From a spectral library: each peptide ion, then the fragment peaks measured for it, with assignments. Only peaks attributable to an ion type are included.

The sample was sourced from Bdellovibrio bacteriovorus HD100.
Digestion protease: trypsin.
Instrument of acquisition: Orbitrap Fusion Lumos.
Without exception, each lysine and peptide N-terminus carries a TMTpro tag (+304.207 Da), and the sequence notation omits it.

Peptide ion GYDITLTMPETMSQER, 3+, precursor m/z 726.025
175.119 64 y1
187.144 65 internal IT-CO
197.129 47 internal IT-H2O
199.108 35 internal PE-CO
205.101 12 internal TM-CO
215.139 36 internal IT
216.098 14 internal SQ
227.103 45 internal PE
233.095 11 internal TM
298.176 151 internal TLT-H2O
304.162 24 y2
310.140 23 internal PET-H2O
316.187 35 internal TLT
328.150 58 internal PET
362.237 30 b1
480.215 50 y8-H2O++
489.220 79 y8++
519.252 67 y4
525.299 73 b2
640.326 747 b3
650.292 56 y5
751.339 244 y6
753.410 539 b4
826.461 22 a5
836.447 304 b5-H2O
854.458 379 b5
862.372 30 y7-H2O
880.382 129 y7
939.548 18 a6
949.537 18 b6-H2O
959.427 38 y8-H2O
960.411 66 y8-NH3
967.541 66 b6
977.435 999 y8
1050.577 139 b7-H2O
1068.584 52 b7
1091.444 12 y9-NH3
1108.480 99 y9
1181.622 19 b8-H2O
1209.519 109 y10
1322.609 19 y11
Assignment confidence: very strong

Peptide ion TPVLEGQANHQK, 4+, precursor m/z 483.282
110.071 269 Imm-H
215.139 57 internal LE-CO
243.134 34 internal LE
305.214 154 tag ion
358.722 102 y3++
378.268 47 a1
406.262 999 b1
451.320 950 y1
543.802 234 y7++
574.390 114 a3
579.377 168 y2
599.316 130 y8-H2O++
602.383 536 b3
608.323 170 y8++
664.865 109 y9++
665.365 141 y9++ isotope
676.375 117 b10++
715.468 71 b4
716.435 96 y3
830.483 38 y4
Assignment confidence: very strong

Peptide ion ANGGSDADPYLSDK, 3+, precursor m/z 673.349
203.066 29 internal SD
233.128 360 internal PY-CO
261.123 280 internal PY
302.098 54 internal DAD
305.214 49 tag ion
374.207 41 internal PYL
376.150 55 internal DPY
376.251 106 b1
451.320 363 y1
461.238 23 internal PYLS
490.296 110 b2
504.784 18 y6-H2O++
513.794 59 y6++
547.315 77 b3
566.347 288 y2
604.336 179 b4
635.369 37 y3-H2O
653.379 999 y3
691.370 120 b5
748.452 36 y4-H2O
766.461 362 y4
788.382 24 b6-H2O
789.374 23 b6-NH3
806.396 309 b6
849.442 20 a7
877.432 182 b7
929.521 94 y5
974.452 121 b8-H2O
975.442 36 b8-NH3
992.459 913 b8
1026.579 92 y6
1224.588 22 a10
1252.571 44 b10
Assignment confidence: very strong

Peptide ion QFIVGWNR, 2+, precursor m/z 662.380
175.119 733 y1
272.136 541 y2-NH3
305.214 357 tag ion
405.280 275 a1
433.276 746 b1
458.213 190 y3-NH3
515.233 181 y4-NH3
532.257 404 y4
552.347 183 a2
580.344 999 b2
614.302 270 y5-NH3
631.330 373 y5
653.371 217 p-H2O++
653.864 281 p-NH3++
693.429 849 b3
744.408 310 y6
792.499 618 b4
849.518 680 b5
874.462 143 y7-NH3
891.485 768 y7
Assignment confidence: very strong